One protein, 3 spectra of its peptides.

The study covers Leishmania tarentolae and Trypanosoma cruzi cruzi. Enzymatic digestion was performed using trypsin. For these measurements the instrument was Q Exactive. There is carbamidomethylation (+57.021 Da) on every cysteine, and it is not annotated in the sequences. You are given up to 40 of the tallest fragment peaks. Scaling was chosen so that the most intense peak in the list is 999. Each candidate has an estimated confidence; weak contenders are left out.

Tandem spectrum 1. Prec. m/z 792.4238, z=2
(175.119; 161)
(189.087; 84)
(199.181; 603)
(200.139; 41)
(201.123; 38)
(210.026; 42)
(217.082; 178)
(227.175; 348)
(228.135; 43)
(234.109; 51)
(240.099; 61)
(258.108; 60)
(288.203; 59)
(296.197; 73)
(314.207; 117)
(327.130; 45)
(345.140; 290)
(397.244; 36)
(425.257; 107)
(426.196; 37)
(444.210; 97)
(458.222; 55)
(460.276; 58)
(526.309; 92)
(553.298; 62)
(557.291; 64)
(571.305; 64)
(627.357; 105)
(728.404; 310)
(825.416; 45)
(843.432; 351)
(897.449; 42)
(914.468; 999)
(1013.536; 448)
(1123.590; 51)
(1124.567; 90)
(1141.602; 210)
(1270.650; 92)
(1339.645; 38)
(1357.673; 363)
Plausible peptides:
  LLSEQVADTTTHLR	99%
Fragment ions:
914.47  y8
199.18  a2
1013.54  y9
1357.67  y12
843.43  y7
227.18  b2
728.40  y6
345.14  int(SEQ)
1141.60  y10
217.08  int(SE)
175.12  y1
314.21  b3
425.26  y3
627.36  y5
444.21  int(SEQV)
526.31  y4
1124.57  y10-NH3
189.09  int(SE-CO)
296.20  b3-H2O
571.31  b5
553.30  b5-H2O
240.10  int(EQ-H2O)
258.11  int(EQ)
288.20  y2
458.22  int(LSEQ)
1123.59  y10-H2O
327.13  int(SEQ-H2O)
825.42  y7-H2O
228.14  int(QV)
897.45  y8-NH3
200.14  int(QV-CO)
201.12  int(LS)

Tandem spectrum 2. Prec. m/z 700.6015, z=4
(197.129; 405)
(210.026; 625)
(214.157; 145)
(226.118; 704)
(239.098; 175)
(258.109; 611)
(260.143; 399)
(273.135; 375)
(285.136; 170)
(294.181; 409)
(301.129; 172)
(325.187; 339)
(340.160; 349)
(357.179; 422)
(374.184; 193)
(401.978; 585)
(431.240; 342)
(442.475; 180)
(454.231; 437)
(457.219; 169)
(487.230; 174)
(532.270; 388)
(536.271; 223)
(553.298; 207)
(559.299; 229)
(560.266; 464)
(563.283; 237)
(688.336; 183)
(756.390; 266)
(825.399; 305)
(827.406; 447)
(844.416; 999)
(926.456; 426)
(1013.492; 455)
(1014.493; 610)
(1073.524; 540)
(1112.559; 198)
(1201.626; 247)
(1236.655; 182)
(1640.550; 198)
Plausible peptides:
  MKNWPVQEVPQNFKFTHEQHFK	99%
Fragment ions:
844.42  y13++
226.12  int(PQ)
258.11  int(QE)
1073.52  y8
560.27  b4
1013.49  b8
454.23  int(PVQE)
926.46  y7
357.18  int(VQE)
294.18  y2
197.13  int(PV)
260.14  b2
532.27  a4
273.14  int(NW-CO)
340.16  int(PQN)
431.24  y3
325.19  int(PVQ)
825.40  y6
756.39  b6
1201.63  y9
563.28  y13+++
559.30  y4
553.30  int(PVQEV)
1112.56  b9
374.18  b3
688.34  y5
487.23  int(PQNF)
301.13  int(NW)
285.14  int(HF)

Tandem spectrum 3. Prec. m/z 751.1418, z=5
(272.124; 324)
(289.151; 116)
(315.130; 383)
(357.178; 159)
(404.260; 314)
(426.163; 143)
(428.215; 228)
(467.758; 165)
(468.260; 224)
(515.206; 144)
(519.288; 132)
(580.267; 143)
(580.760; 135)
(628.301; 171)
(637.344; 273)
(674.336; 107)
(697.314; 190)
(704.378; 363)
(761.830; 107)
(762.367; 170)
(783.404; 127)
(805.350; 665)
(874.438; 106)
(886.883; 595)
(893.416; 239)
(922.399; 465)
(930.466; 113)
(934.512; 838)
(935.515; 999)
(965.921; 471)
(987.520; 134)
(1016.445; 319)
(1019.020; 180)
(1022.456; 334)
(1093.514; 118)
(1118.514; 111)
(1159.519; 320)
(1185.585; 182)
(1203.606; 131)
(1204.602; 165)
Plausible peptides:
  AEAQDLYSGLRGASATETSAYSESFHEMNEDTKR	99%
Fragment ions:
805.35  y13++
886.88  y14++
965.92  y16++
922.40  y15++
315.13  int(AQD)
1022.46  y8
272.12  b3
1159.52  y9
1016.45  y17++
404.26  y3
893.42  y7
428.22  int(AQDL)
697.31  y11++
628.30  b6
762.37  y6
1204.60  b11
357.18  int(QDL)
515.21  b5
580.27  y9++
519.29  y4
761.83  y12++

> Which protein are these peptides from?
Uncharacterized protein (LtaPh_3001100, A0A640KMV1, Leishmania tarentolae).

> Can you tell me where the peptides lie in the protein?
MKNWPVQEVPQNFKFTHEQHFK (26-47), AEAQDLYSGLRGASATETSAYSESFHEMNEDTKR (140-173), LLSEQVADTTTHLR (178-191).

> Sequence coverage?
Coverage 29% (70/240 residues).